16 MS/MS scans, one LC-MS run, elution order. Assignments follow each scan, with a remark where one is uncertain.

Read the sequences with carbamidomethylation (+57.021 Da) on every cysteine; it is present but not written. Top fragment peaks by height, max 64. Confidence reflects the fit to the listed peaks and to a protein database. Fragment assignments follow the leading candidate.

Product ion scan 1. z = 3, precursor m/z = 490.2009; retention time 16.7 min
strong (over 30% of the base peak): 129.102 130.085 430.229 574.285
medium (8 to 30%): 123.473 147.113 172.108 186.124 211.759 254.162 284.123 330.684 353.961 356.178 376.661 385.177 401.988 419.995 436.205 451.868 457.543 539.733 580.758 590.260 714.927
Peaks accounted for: 129.102 [y1-H2O+], 130.085 [y1-NH3+], 147.113 [y1+], 186.124 [b2+], 284.123 [internal PGE], 356.178 [y7++], 430.229 [y4+], 457.543 [precursor-H3PO4+++], 574.285 [y6+]
Top hit: KGS[+79.9663]M[+15.9949]SNGHGSPGEK, low, 50%; alternatively KGSM[+15.9949]S[+79.9663]NGHGSPGEK, very low, 35%
The fragments leave the site open.

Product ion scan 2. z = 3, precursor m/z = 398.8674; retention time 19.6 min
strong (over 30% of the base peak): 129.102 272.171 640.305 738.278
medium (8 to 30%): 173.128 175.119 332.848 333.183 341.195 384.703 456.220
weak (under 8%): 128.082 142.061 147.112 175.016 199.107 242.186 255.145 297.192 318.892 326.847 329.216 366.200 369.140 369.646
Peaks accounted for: 175.119 [y1+], 199.107 [b2-NH3+], 242.186 [internal IK], 255.145 [y2-NH3+], 272.171 [y2+], 329.216 [b3+], 341.195 [y3-H3PO4+], 369.646 [y6++], 384.703 [y7-H3PO4++], 456.220 [y4-H3PO4+], 640.305 [y6-H3PO4+], 738.278 [y6+]
Top hit: KSIKPSDS[+79.9663]PR, very high, 98%
PTMs: phosphorylation on S8 | Calculated mass: 1193.5806 Da | Error: -0.2 ppm | Order not fixed by the main ion series: K1-I3, P5-S8

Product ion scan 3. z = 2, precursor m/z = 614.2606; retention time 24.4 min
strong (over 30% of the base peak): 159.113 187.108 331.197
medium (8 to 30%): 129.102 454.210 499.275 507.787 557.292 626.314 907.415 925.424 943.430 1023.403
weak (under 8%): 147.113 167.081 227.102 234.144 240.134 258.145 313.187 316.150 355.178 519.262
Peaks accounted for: 129.102 [y1-H2O+], 147.113 [y1+], 159.113 [a2+], 187.108 [b2+], 227.102 [internal PE], 234.144 [y2+], 313.187 [y3-H2O+], 316.150 [b3+], 331.197 [y3+], 557.292 [y5+], 626.314 [y6-H3PO4+], 943.430 [y9-H3PO4+], 1023.403 [y9-H2O+]
Top hit: SVESTS[+79.9663]PEPSK, high, 95%
PTMs: phosphorylation on S6 | Calculated mass: 1226.5068 Da | Error: -0.1 ppm | Order not fixed by the main ion series: S1-V2, S4-S6, P7-E8

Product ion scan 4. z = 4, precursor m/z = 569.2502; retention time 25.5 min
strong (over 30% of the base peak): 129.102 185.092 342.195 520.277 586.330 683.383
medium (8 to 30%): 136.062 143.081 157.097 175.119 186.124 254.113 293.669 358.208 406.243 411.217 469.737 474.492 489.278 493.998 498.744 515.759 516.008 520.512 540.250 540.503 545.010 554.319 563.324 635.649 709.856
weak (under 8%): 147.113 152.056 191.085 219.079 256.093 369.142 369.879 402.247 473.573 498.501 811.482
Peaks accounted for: 157.097 [a2+], 175.119 [y1+], 185.092 [b2+], 186.124 [internal GK], 254.113 [b3-H3PO4+], 293.669 [y6++], 342.195 [y7++], 369.142 [b4-H3PO4+], 402.247 [y4+], 406.243 [y8++], 489.278 [y5+], 554.319 [y11-H2O++], 563.324 [y11++], 586.330 [y6+], 683.383 [y7+], 811.482 [y8+]
Top hit: SPS[+79.9663]DAGKS[+79.9663]SGDEGKKPPSGIGR, very low, 25%; alternatively SPSDAGKS[+79.9663]S[+79.9663]GDEGKKPPSGIGR, very low, 25%; alternatively SPS[+79.9663]DAGKSS[+79.9663]GDEGKKPPSGIGR, very low, 25%; alternatively S[+79.9663]PSDAGKS[+79.9663]SGDEGKKPPSGIGR, very low, 5%; alternatively another sequence or form, very low, 20%
The fragments leave the site open.

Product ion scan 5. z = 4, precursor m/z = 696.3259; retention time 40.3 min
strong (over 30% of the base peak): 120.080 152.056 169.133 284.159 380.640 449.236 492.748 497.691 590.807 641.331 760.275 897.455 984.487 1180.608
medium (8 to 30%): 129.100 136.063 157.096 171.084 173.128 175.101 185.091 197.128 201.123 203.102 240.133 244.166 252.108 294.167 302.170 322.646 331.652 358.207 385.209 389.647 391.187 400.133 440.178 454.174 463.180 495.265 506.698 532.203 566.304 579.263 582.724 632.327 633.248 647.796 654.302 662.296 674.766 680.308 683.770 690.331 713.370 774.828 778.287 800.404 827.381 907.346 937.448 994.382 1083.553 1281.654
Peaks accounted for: 120.080 [F immonium], 129.100 [y1-H2O+], 157.096 [internal SP-CO], 169.133 [internal PV-CO], 173.128 [internal TV-CO], 185.091 [internal SP], 197.128 [internal PV], 201.123 [internal TV], 203.102 [internal TT], 244.166 [y2+], 252.108 [internal HN], 284.159 [internal PVS], 294.167 [b2+], 302.170 [internal TTV], 358.207 [y3+], 380.640 [b6-H2O++], 385.209 [internal TPVS], 389.647 [b6++], 449.236 [y8++], 454.174 [b7-H2O++], 463.180 [b7++], 492.748 [y9++], 495.265 [y4+], 497.691 [b8-H2O++], 506.698 [b8++], 566.304 [y5+], 579.263 [b5-H3PO4+], 590.807 [y11++], 632.327 [y12-H2O++], 641.331 [y12++], 654.302 [internal PSFAHN], 680.308 [b6-H3PO4+], 713.370 [y6+], 760.275 [b6-H2O+], 778.287 [b6+], 800.404 [y7+], 827.381 [b7-H3PO4+], 897.455 [y8+], 907.346 [b7-H2O+], 984.487 [y9+], 994.382 [b8-H2O+], 1083.553 [y10+], 1180.608 [y11+], 1281.654 [y12+]
Top hit: RHS[+79.9663]SETFSSTTTVTPVSPSFAHNPK, low, 60%; alternatively RHSS[+79.9663]ETFSSTTTVTPVSPSFAHNPK, low, 40%
The fragments leave the site open.

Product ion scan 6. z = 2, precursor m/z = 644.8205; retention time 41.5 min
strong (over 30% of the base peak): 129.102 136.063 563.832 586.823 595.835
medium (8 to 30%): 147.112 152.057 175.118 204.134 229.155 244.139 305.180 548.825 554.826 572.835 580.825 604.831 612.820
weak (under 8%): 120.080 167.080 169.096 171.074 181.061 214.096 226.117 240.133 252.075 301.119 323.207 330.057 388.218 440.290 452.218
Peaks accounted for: 129.102 [y1-H2O+], 147.112 [y1+], 204.134 [y2+], 244.139 [b2+], 305.180 [y3+], 388.218 [y4-CH4SO+], 452.218 [y4+], 595.835 [precursor-H3PO4++], 612.820 [precursor-CH4SO++]
Top hit: RSS[+79.9663]LLSLM[+15.9949]TGK, low, 50%; alternatively RSSLLS[+79.9663]LM[+15.9949]TGK, very low, 35%; alternatively RS[+79.9663]SLLSLM[+15.9949]TGK, very low, 10%
The fragments leave the site open.

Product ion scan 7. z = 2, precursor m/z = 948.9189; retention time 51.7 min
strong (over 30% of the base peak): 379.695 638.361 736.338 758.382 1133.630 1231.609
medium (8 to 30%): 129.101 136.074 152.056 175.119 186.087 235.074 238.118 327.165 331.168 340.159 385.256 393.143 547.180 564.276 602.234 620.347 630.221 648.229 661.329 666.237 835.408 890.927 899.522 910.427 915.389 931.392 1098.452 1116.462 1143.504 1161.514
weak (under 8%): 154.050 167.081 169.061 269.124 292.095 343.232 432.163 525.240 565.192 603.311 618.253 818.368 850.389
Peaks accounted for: 175.119 [y1+], 235.074 [b2+], 292.095 [b3+], 385.256 [y3+], 393.143 [b4+], 547.180 [b6-H2O+], 565.192 [b6+], 638.361 [y6-H3PO4+], 648.229 [b7-H2O+], 666.237 [b7+], 736.338 [y6+], 835.408 [y7+], 915.389 [b10-H2O+], 1133.630 [y11-H3PO4+], 1143.504 [b12-H2O+], 1161.514 [b12+], 1231.609 [y11+]
Top hit: SM[+15.9949]GTGDTPGLEVPSS[+79.9663]PLR, moderate, 75%; alternatively SM[+15.9949]GTGDTPGLEVPS[+79.9663]SPLR, very low, 15%
The fragments leave the site open.

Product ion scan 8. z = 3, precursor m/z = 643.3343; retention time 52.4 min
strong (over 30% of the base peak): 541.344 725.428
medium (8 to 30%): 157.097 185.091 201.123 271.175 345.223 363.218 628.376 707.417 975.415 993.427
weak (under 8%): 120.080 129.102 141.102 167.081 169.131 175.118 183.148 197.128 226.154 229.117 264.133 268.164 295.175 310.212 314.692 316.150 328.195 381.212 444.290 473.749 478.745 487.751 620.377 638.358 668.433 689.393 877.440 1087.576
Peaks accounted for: 157.097 [internal PS-CO], 167.081 [internal PS-H2O], 175.118 [y1+], 185.091 [internal PS], 197.128 [internal PV], 201.123 [a2+], 226.154 [internal PK], 229.117 [b2+], 271.175 [y5++], 310.212 [internal PVL], 314.692 [y6++], 316.150 [b3+], 328.195 [y3-NH3+], 345.223 [y3+], 363.218 [y7++], 381.212 [internal PSPV], 444.290 [y4+], 541.344 [y5+], 620.377 [internal PKPSPI], 628.376 [y6+], 707.417 [y7-H2O+], 725.428 [y7+], 877.440 [b17++], 975.415 [b9-H2O+], 993.427 [b9+]
Top hit: DLSTS[+79.9663]PKPSPIPSPVLGR, moderate, 70%; alternatively DLST[+79.9663]SPKPSPIPSPVLGR, very low, 20%; alternatively DLSTSPKPS[+79.9663]PIPSPVLGR, very low, 5%
The fragments leave the site open.

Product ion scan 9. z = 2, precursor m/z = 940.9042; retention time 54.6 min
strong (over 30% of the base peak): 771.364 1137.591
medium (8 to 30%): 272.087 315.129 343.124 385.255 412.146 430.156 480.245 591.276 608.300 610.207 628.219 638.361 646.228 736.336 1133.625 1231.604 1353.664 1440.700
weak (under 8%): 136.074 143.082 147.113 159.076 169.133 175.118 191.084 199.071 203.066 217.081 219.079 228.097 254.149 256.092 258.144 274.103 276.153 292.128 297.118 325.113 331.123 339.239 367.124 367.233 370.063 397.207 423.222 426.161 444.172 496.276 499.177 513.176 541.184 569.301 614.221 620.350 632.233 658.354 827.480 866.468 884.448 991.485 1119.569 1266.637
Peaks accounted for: 136.074 [Y immonium], 147.113 [y1+], 159.076 [internal AS], 199.071 [internal SE-H2O], 203.066 [b2+], 217.081 [internal SE], 254.149 [internal PVG], 258.144 [y2-H2O+], 272.087 [b3-H3PO4+], 276.153 [y2+], 292.128 [internal YQ], 343.124 [b4-H3PO4+], 367.233 [internal PVGI], 370.063 [b3+], 423.222 [y3+], 430.156 [b5-H3PO4+], 480.245 [y4+], 569.301 [y10++], 591.276 [y5-NH3+], 608.300 [y5+], 646.228 [b7-H3PO4+], 658.354 [internal PVGIYQ], 771.364 [y6+], 884.448 [y7+], 1119.569 [y10-H2O+], 1137.591 [y10+], 1266.637 [y11+], 1353.664 [y12+], 1440.700 [y13+]
Top hit: SDS[+79.9663]ASSEPVGIYQGFEK, high, 95%
PTMs: phosphorylation on S3 | Calculated mass: 1879.7877 Da | Error: +3.3 ppm | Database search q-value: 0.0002 | Order not fixed by the main ion series: S1-D2, P8-G10

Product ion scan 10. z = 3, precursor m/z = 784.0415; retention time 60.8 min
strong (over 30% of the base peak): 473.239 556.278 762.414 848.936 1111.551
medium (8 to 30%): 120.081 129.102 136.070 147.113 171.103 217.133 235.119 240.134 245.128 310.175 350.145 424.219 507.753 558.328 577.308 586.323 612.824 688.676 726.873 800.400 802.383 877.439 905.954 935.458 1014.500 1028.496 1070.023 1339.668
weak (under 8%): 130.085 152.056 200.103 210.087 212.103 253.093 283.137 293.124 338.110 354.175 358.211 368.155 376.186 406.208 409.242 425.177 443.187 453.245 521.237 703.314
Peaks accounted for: 120.081 [F immonium], 129.102 [y1-H2O+], 130.085 [y1-NH3+], 147.113 [y1+], 212.103 [internal NP], 217.133 [internal PF-CO], 235.119 [internal PH], 240.134 [b3-H3PO4+], 245.128 [internal PF], 253.093 [internal HD], 283.137 [internal PNA], 310.175 [y2+], 338.110 [b3+], 350.145 [internal PHD], 354.175 [internal PNAA], 358.211 [internal PFL], 376.186 [internal FLD], 409.242 [y3+], 453.245 [internal PNAAV], 473.239 [internal PFLD], 507.753 [y9++], 556.278 [y10++], 586.323 [internal PFLDI], 612.824 [y11++], 726.873 [y13++], 762.414 [y7+], 800.400 [y14++], 848.936 [y15++], 877.439 [y8+], 905.954 [y16++], 1014.500 [y9+], 1028.496 [b10-H3PO4+], 1070.023 [y20-H3PO4++], 1111.551 [y10+], 1339.668 [y12+]
Top hit: IGS[+79.9663]TTNPFLDIPHDPNAAVYK, high, 90%
PTMs: phosphorylation on S3 | Calculated mass: 2349.1042 Da | Error: -0.7 ppm | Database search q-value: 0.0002 | Order not fixed by the main ion series: I1-S3, P15-A18

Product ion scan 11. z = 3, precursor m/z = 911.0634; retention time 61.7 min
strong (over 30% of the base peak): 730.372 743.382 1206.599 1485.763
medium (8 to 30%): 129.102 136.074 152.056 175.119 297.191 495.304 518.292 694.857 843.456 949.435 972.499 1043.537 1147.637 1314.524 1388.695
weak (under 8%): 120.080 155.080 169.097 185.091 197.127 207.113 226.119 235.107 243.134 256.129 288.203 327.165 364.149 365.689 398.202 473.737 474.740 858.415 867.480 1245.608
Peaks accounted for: 136.074 [Y immonium], 175.119 [y1+], 207.113 [internal YA-CO], 235.107 [internal YA], 243.134 [internal IE], 288.203 [y2+], 364.149 [internal YAE], 365.689 [y6++], 518.292 [y4+], 730.372 [y6+], 843.456 [y7+], 972.499 [y8+], 1043.537 [y9+], 1206.599 [y10+], 1314.524 [b12-H3PO4+]
Top hit: S[+79.9663]HLSESCSIESDIYAEIPDETLR, very low, 35%; alternatively SHLSESCS[+79.9663]IESDIYAEIPDETLR, very low, 15%; alternatively SHLS[+79.9663]ESCSIESDIYAEIPDETLR, very low, 15%; alternatively SHLSESCSIES[+79.9663]DIYAEIPDETLR, very low, 15%; alternatively another sequence or form, very low, 20%
The fragments leave the site open.

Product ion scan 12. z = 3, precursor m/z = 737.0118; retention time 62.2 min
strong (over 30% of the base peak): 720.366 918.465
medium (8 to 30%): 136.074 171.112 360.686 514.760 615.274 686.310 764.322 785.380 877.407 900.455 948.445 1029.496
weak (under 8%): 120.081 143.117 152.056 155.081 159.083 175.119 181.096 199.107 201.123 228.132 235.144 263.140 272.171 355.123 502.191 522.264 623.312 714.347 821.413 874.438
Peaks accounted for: 120.081 [F immonium], 136.074 [Y immonium], 143.117 [internal AV-CO], 171.112 [internal AV], 175.119 [y1+], 181.096 [internal PT-H2O], 199.107 [internal PT], 228.132 [internal VQ], 235.144 [a2+], 263.140 [b2+], 360.686 [y6++], 514.760 [y9-H2O++], 522.264 [y4+], 623.312 [y5+], 720.366 [y6+], 821.413 [y7+], 900.455 [y8-H2O+], 918.465 [y8+], 1029.496 [y9-NH3+]
Top hit: VYSSS[+79.9663]EFLAVQPTPTFAER, very low, 30%; alternatively VYS[+79.9663]SSEFLAVQPTPTFAER, very low, 30%; alternatively VYSS[+79.9663]SEFLAVQPTPTFAER, very low, 25%; alternatively another sequence or form, very low, 15%
The fragments leave the site open.

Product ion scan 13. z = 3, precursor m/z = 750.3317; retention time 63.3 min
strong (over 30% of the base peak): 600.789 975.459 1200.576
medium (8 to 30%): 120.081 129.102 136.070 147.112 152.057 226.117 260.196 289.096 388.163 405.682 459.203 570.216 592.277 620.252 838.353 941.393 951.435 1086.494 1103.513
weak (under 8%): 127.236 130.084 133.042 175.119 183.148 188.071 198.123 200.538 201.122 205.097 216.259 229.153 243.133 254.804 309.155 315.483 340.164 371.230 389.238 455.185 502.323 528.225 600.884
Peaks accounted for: 120.081 [F immonium], 129.102 [y1-H2O+], 130.084 [y1-NH3+], 133.042 [a1+], 147.112 [y1+], 198.123 [internal PQ-CO], 226.117 [internal PQ], 243.133 [internal EL], 260.196 [y2+], 289.096 [b2+], 371.230 [y3-H2O+], 388.163 [b3+], 389.238 [y3+], 455.185 [internal PQND], 459.203 [b4+], 502.323 [y4+], 570.216 [internal PQNDD], 592.277 [y10-NH3++], 600.789 [y10++], 838.353 [b7-H3PO4+], 951.435 [b8-H3PO4+], 975.459 [y8+], 1086.494 [y9-NH3+], 1103.513 [y9+], 1200.576 [y10+]
Top hit: CQVAFS[+79.9663]YLPQNDDELELK, very high, 99%
PTMs: phosphorylation on S6 | Calculated mass: 2247.9759 Da | Error: -1.2 ppm | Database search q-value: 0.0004 | Order not fixed by the main ion series: C1-Q2, F5-L8, N11-E14

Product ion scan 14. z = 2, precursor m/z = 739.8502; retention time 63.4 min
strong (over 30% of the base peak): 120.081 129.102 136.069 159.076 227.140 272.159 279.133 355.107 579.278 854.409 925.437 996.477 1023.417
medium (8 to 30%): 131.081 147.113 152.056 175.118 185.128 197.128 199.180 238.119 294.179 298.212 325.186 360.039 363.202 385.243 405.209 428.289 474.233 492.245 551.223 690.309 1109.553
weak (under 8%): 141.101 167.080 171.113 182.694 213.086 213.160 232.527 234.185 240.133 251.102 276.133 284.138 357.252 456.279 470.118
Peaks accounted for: 120.081 [F immonium], 129.102 [y1-H2O+], 131.081 [a2+], 147.113 [y1+], 159.076 [b2+], 185.128 [internal AL], 272.159 [b3+], 276.133 [internal FQ], 294.179 [y2+], 298.212 [internal ALL], 363.202 [y3-H3PO4+], 385.243 [b4+], 456.279 [b5+], 492.245 [y4-H3PO4+], 579.278 [y5-H3PO4+], 854.409 [y7-H3PO4+], 925.437 [y8-H3PO4+], 996.477 [y9-H3PO4+], 1023.417 [y8+], 1109.553 [y10-H3PO4+]
Top hit: SALLAAFQSES[+79.9663]FK, high, 85%; alternatively SALLAAFQS[+79.9663]ESFK, very low, 15%
The fragments leave the site open.
PTMs: phosphorylation on S11 | Calculated mass: 1477.6854 Da | Error: +0.3 ppm | Order not fixed by the main ion series: S1-A2, A6-S11

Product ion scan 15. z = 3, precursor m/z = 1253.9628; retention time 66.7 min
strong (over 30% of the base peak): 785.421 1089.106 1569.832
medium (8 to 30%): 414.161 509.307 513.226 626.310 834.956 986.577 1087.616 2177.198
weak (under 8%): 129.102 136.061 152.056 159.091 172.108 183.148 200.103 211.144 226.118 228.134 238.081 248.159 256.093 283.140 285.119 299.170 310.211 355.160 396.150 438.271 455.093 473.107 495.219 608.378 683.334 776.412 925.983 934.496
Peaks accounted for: 129.102 [y1-H2O+], 159.091 [W immonium], 172.108 [internal QA-CO], 183.148 [internal IP-CO], 200.103 [internal QA], 211.144 [internal IP], 226.118 [internal PQ], 228.134 [internal VQ], 248.159 [y2+], 283.140 [internal PQG], 285.119 [b4-H3PO4+], 299.170 [internal VQA], 310.211 [internal PIV], 414.161 [b5-H3PO4+], 438.271 [internal PIVQ], 509.307 [internal PIVQA], 513.226 [b6-H3PO4+], 608.378 [internal PIVQAV], 626.310 [b7-H3PO4+], 683.334 [b8-H3PO4+], 776.412 [y14-H2O++], 785.421 [y14++], 834.956 [y15++], 925.983 [y17-NH3++], 934.496 [y17++], 986.577 [y8+], 1087.616 [y9+], 1089.106 [y20++], 1569.832 [y14+], 2177.198 [y20+]
Top hit: S[+79.9663]ASGEVLGSWGGSGGTIPIVQAVPQGAETPRPLFQTK, low, 45%; alternatively SAS[+79.9663]GEVLGSWGGSGGTIPIVQAVPQGAETPRPLFQTK, low, 40%; alternatively another sequence or form, very low, 15%
The fragments leave the site open.

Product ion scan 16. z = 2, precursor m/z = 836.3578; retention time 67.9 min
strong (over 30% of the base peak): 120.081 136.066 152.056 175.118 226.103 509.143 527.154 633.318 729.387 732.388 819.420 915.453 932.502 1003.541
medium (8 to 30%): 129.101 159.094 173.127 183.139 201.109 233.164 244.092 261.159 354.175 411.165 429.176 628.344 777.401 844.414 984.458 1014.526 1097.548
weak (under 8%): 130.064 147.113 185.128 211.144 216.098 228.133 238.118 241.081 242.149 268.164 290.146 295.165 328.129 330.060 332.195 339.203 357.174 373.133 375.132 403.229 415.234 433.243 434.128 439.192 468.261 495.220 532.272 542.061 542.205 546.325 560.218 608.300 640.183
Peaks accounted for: 120.081 [F immonium], 175.118 [y1+], 328.129 [b3-H3PO4+], 357.174 [internal ENL], 429.176 [b4-H3PO4+], 509.143 [b4-H2O+], 527.154 [b4+], 560.218 [b5-H3PO4+], 628.344 [y5+], 640.183 [b5-H2O+], 729.387 [y6+], 844.414 [y7+], 915.453 [y8+], 1014.526 [y9+]
Top hit: [-17.0265]-QS[+79.9663]FTMVADTPENLR, low, 60%; alternatively [-17.0265]-QSFT[+79.9663]MVADTPENLR, low, 40%
The fragments leave the site open.

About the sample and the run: Derived from Homo sapiens. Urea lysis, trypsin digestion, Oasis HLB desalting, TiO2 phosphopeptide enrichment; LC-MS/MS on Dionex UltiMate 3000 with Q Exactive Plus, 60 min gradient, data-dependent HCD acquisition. Sample conditions: material: cancer cell line. The protease here was trypsin. The instrument in this experiment was Q Exactive Plus.